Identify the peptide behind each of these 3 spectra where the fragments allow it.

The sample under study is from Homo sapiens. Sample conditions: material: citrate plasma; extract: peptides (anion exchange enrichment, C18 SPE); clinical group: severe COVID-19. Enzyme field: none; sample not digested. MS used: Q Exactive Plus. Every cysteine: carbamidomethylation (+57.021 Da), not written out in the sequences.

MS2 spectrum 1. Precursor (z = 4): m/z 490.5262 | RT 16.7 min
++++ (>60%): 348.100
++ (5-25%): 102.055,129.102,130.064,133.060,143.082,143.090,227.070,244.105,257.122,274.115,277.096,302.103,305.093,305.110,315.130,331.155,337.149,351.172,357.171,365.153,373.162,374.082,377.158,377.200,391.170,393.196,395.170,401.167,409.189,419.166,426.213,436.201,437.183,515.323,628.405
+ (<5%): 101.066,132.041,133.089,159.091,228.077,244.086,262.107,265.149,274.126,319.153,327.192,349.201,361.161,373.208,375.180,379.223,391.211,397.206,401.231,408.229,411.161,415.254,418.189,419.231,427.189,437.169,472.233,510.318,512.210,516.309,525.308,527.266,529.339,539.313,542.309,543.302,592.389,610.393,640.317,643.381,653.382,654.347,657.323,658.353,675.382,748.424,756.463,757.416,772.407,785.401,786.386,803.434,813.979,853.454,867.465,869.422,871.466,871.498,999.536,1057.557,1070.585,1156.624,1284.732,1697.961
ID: VKVTSIQDWVQKTIAEN
Confidence in the match: 0.99
Explained peaks: 102.06 imm(E), 133.06 y_1+, 159.09 imm(W), 244.09 y_2-H2O+, 262.11 y_2+, 315.13 y_3-H2O+, 393.20 y_7-H2O++, 515.32 b_5+, 610.39 b_6-H2O+, 628.41 b_6+, 657.32 y_11-H2O++, 658.35 y_6-NH3+, 675.38 y_6+, 748.42 b_13-H2O++, 756.46 b_7+, 757.42 b_13++, 785.40 y_7-H2O+, 786.39 y_7-NH3+, 803.43 y_7+, 813.98 b_14++, 853.45 b_8-H2O+, 871.50 b_8+, 1057.56 b_9+, 1070.59 y_9-H2O+, 1156.62 b_10+, 1284.73 b_11+, 1697.96 b_15+

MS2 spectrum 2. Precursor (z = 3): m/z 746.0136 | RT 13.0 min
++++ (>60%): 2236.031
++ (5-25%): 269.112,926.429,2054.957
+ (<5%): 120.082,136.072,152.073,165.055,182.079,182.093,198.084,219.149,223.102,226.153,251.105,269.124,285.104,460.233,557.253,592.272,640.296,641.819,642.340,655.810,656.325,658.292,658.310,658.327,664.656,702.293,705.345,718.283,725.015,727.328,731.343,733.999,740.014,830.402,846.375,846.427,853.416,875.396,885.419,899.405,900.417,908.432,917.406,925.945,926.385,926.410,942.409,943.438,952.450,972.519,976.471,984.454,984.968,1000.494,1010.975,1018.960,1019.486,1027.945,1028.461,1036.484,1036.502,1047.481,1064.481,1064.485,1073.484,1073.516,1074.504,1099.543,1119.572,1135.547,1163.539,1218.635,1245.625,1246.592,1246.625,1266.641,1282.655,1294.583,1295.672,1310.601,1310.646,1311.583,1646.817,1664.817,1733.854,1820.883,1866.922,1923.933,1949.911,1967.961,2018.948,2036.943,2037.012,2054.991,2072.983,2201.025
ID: [Gln->pyro-Glu]-QTDM[Oxidation]SRKAFVFPKESDTSY
Confidence in the match: 0.95
Explained peaks: 120.08 imm(F), 182.08 y_1+, 251.11 y_2-H2O+, 269.11 y_2+, 557.25 internal PKESD, 655.81 b_11++, 658.31 internal PKESDT, 718.28 b_6+, 740.01 prec-H2O+++, 846.38 b_7+, 853.42 b_8-CH4SO+, 899.41 b_8-H2O+, 900.42 b_8-NH3+, 908.43 y_8-H2O+, 917.41 b_8+, 926.41 y_8+, 984.45 b_17++, 984.97 b_17++ isotope, 1000.49 b_9-CH4SO+, 1018.96 b_18-H2O++, 1019.49 b_18-NH3++, 1027.95 b_18++, 1028.46 b_18++ isotope, 1036.48 a_9+, 1047.48 b_9-NH3+, 1064.49 b_9+, 1073.48 y_9+, 1074.50 y_9+ isotope, 1099.54 b_10-CH4SO+, 1135.55 a_10+, 1163.54 b_10+, 1246.63 b_11-CH4SO+, 1310.60 b_11+, 1311.58 b_11+ isotope, 1646.82 b_14-H2O+, 1664.82 b_14+, 1733.85 b_15-H2O+, 1866.92 b_16+, 1949.91 b_17-H2O+, 1967.96 b_17+, 2036.94 b_18-H2O+, 2054.96 b_18+, 2236.03 prec+

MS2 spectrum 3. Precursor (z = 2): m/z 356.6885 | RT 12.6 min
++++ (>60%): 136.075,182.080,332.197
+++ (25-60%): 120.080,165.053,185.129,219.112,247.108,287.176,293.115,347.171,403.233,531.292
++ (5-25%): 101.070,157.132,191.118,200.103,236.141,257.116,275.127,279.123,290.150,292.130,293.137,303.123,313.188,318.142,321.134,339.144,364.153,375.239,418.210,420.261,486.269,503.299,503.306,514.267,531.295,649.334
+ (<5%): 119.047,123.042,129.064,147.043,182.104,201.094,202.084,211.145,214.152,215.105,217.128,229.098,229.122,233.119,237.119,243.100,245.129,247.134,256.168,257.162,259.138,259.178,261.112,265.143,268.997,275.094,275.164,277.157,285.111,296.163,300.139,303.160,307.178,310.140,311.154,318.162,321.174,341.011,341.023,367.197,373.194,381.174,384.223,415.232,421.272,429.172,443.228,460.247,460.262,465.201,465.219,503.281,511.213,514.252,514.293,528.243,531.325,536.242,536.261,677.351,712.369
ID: no reliable match